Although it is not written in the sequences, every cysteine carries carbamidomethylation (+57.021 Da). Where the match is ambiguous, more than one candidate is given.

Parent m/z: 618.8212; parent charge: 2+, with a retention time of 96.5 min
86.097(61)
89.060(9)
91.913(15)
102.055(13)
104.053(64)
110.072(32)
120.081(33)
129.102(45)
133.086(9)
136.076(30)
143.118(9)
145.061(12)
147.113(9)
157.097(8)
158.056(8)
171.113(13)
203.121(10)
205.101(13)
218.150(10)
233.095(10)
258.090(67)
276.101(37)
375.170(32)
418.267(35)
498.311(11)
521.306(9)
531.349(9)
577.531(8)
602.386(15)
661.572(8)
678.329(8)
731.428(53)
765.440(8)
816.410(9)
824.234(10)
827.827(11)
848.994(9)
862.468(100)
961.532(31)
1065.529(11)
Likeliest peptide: (+43.01)-TMVMEALSLAK
How sure: almost certain
Modified residues: carbamylation on the N-terminus
Formula: C52H93N13O17S2
Monoisotopic mass: 1235.6254 Da
Error: +2.0 ppm
Share of listed intensity explained: 67%
From protein: Protein TASOR 2 (TASOR2, Q5VWN6)
Protein's organism: Homo sapiens
Order not fixed by the main ion series: S8-L9
Ions assigned: 86.097 Imm-L/I; 102.055 Imm-E; 104.053 Imm-M; 129.102 y(1)-H2O; 145.061 b(1); 147.113 y(1); 218.150 y(2); 258.090 b(2)-H2O; 276.101 b(2); 375.170 b(3); 418.267 y(4); 531.349 y(5); 602.386 y(6); 731.428 y(7); 862.468 y(8); 961.532 y(9)

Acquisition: Sample organism: Homo sapiens. Digestion enzyme: trypsin. Note that fragmentation was by HCD.